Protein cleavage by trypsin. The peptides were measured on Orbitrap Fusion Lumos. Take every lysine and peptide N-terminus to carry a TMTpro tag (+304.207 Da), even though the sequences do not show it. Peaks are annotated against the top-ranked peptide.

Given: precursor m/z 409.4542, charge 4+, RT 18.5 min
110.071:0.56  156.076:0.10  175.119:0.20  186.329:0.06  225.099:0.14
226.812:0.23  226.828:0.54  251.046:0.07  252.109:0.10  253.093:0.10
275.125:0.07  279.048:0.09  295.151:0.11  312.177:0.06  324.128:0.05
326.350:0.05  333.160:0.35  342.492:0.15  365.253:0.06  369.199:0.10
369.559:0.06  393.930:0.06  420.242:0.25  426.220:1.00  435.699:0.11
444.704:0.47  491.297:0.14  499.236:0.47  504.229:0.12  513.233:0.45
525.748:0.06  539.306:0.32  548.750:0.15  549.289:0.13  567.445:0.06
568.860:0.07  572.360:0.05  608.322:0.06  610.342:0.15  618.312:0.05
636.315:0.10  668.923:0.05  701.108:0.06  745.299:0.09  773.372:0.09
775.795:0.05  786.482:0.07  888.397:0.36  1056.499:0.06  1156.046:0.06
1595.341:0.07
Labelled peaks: 175.119 y1 +R, 312.177 y2 +H, 369.199 y3 +G, 426.220 y4 +G, 539.306 y5 +I, 610.342 y6 +A, 420.242 b1 +D, 549.289 b2 +E, 636.315 b3 +S, 773.372 b4 +H, 888.397 b5 +D, 444.704 b5++, 513.233 b6++ +H, 342.492 b6+++, 548.750 b7++ +A, 295.151 y2-NH3, 435.699 b5-H2O++, 504.229 b6-H2O++, 608.322 a3, 225.099 SH internal, 252.109 GGH internal, 253.093 HD internal, 324.128 DHA internal, 110.071 imm(H)
Suggested sequence: DESHDHAIGGHR, probability 99%
PTMs: only the fixed ones | Error: -0.3 ppm | Intensity explained: 63% | Bonds covered: 11 of 11 | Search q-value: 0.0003